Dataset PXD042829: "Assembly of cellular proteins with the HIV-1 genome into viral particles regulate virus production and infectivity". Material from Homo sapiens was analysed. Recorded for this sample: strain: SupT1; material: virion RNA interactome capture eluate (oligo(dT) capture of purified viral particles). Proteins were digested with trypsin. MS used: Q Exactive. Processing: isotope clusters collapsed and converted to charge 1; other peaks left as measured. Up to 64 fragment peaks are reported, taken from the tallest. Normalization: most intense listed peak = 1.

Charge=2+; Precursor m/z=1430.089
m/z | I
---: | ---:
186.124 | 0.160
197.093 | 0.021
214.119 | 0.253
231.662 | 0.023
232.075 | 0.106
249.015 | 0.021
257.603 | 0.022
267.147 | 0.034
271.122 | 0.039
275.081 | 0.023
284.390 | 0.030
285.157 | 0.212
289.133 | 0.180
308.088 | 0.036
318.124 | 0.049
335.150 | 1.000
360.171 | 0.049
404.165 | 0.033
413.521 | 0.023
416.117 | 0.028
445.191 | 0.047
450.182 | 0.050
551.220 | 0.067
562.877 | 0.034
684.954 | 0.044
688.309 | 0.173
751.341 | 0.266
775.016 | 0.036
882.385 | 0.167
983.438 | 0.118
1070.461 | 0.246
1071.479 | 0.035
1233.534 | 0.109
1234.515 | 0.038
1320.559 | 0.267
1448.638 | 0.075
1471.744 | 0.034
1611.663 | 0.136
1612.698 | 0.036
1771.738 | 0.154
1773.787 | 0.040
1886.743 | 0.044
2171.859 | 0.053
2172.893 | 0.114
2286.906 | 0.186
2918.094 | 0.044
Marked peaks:
m/z 335.150: y2
m/z 450.182: y3
m/z 551.220: y4
m/z 751.341: y6
m/z 882.385: y7
m/z 983.438: y8
m/z 1070.461: y9
m/z 1233.534: y10
m/z 1320.559: y11
m/z 1448.638: y12
m/z 1611.663: y13
m/z 1771.738: y14
m/z 2171.859: y18
m/z 2286.906: y19
m/z 214.119: b2
m/z 285.157: b3
m/z 445.191: b4
m/z 688.309: b6
m/z 318.124: y2-NH3
m/z 197.093: b2-NH3
m/z 267.147: b3-H2O
m/z 186.124: a2
m/z 232.075: internal AC[Carbamidomethyl]
m/z 275.081: internal NC[Carbamidomethyl]
m/z 289.133: internal C[Carbamidomethyl]K
m/z 360.171: internal AC[Carbamidomethyl]K
ID: NVAC[Carbamidomethyl]KN[Deamidated]GQTNC[Carbamidomethyl]YQSYSTMSITDC[Carbamidomethyl]R, low, 55%; or NVAC[Carbamidomethyl]KNGQTN[Deamidated]C[Carbamidomethyl]YQSYSTMSITDC[Carbamidomethyl]R, low, 45%
The site of the modification is ambiguous.
Protein's organism: Bos taurus
Precursor neutral mass: 2858.163 Da